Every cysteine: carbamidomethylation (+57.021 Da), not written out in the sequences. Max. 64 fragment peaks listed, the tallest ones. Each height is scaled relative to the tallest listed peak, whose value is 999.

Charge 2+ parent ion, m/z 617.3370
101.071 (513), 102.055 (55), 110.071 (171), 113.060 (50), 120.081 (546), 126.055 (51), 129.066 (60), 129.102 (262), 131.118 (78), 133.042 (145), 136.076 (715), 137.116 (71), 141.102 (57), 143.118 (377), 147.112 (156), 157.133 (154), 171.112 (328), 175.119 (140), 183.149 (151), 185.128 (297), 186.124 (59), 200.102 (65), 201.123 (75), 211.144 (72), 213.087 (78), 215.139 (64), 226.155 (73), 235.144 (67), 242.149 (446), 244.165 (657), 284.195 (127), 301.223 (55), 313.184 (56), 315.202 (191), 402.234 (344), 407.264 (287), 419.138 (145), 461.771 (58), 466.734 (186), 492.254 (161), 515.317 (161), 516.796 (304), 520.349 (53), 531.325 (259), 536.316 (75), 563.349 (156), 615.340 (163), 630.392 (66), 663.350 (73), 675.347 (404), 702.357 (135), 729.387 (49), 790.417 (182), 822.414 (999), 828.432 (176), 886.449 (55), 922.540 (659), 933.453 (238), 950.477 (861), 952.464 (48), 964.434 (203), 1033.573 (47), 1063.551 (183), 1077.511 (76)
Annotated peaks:
| m/z | ion |
|---|---|
| 822.414 | y7 |
| 950.477 | y8 |
| 244.165 | y2 |
| 120.081 | F immonium |
| 101.071 | Q immonium |
| 242.149 | int(IQ) |
| 675.347 | y6 |
| 143.118 | a2 |
| 402.234 | y4 |
| 171.112 | b2 |
| 129.102 | y1-18 |
| 933.453 | y8-17 |
| 315.202 | y3 |
| 466.734 | y8-18^2+ |
| 1063.551 | y9 |
| 515.317 | y5 |
| 147.112 | y1 |
| 133.042 | C(cam) immonium |
| 284.195 | b3 |
| 201.123 | int(LS) |
| 226.155 | y2-18 |
Peptide: GLIQFCLSAPK, very high, 99%
Chemical formula: C56H92N14O15S | Monoisotopic mass: 1232.6587 Da | Precursor error: +0.6 ppm | Explained intensity: 55% | Backbone bonds with an ion: 9 of 10 | Species: Homo sapiens | Observed mass: 1232.659 Da

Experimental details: Sample source (organism): Homo sapiens. Recorded for this sample: extract: diGly (K-epsilon-GG) ubiquitin remnant enrichment; method: triplex SILAC (light/medium/heavy), basic reversed-phase fractionation, Q Exactive; silac mix: light lenalidomide 1 uM, medium lenalidomide 0.1 uM, heavy DMSO; fraction: 2. Fragment ions were generated by HCD.